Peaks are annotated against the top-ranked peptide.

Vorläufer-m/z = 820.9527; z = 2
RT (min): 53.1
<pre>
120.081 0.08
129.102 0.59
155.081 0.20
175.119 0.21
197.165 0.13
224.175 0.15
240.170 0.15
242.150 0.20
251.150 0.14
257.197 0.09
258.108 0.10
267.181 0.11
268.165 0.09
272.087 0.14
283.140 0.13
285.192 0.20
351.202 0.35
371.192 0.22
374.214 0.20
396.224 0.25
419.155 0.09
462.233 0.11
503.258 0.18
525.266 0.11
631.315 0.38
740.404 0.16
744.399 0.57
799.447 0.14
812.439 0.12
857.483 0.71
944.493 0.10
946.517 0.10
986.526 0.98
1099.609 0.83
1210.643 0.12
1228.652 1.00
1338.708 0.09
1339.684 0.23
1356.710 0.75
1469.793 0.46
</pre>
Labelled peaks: 175.119 = y1 +R | 374.214 = y3 +AQ | 503.258 = y4 +E | 631.315 = y5 +Q | 744.399 = y6 +L | 857.483 = y7 +L | 986.526 = y8 +E | 1099.609 = y9 +L | 1228.652 = y10 +E | 1356.710 = y11 +Q | 1469.793 = y12 +L | 285.192 = b2 +(carb)-KL | 1210.643 = y10-H2O | 1339.684 = y11-NH3 | 267.181 = b2-H2O | 268.165 = b2-NH3 | 396.224 = b3-NH3 | 525.266 = b4-NH3 | 257.197 = a2 | 812.439 = p-NH3++ | 242.150 = int LQ | 258.108 = int QE | 371.192 = int LQE
Hits:
- (carb)-KLQELELLQEAQR 0.99
Precursor mass error: +0.9 ppm | Bonds covered: 11 of 12 | Protein match: Differentially expressed in FDCP 6 homolog (DEF6, Q9H4E7) | Location: 360-372 | Organism: Homo sapiens

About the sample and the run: The sample is from Homo sapiens. Conditions of this sample: clinical group: histologically normal; time: adult; material: natural killer cells; extract: basic reversed-phase peptide fractionation; method: basic reversed-phase fractionation, LTQ Orbitrap Elite; fraction: 11. Digestion: trypsin. Note that fragmentation was by HCD.